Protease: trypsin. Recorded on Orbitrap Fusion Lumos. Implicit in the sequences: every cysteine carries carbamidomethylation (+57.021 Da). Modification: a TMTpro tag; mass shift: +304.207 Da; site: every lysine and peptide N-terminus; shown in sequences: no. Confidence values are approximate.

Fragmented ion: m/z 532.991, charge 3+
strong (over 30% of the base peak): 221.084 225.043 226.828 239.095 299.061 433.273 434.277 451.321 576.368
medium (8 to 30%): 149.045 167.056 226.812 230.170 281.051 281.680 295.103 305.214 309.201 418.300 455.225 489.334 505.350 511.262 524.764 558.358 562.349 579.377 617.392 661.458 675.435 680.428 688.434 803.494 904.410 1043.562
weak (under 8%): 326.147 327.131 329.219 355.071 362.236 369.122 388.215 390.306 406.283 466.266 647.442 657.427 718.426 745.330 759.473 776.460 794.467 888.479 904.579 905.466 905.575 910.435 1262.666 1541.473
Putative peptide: IASVQNTQK (99%)
Formula: C57[13C]14H123N15[15N]4O21; Theoretical neutral mass: 1595.9492 Da; Share of listed intensity explained: 31%; Backbone bonds with an ion: 8 of 8; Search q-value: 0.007
What each peak is: 281.680 (y2-17^2) | 305.214 (cleaved tag) | 390.306 (a1) | 418.300 (b1) | 451.321 (y1) | 489.334 (b2) | 558.358 (b3-18) | 562.349 (y2-17) | 576.368 (b3) | 579.377 (y2) | 647.442 (a4) | 657.427 (b4-18) | 675.435 (b4) | 680.428 (y3) | 776.460 (y4-18) | 794.467 (y4) | 803.494 (b5)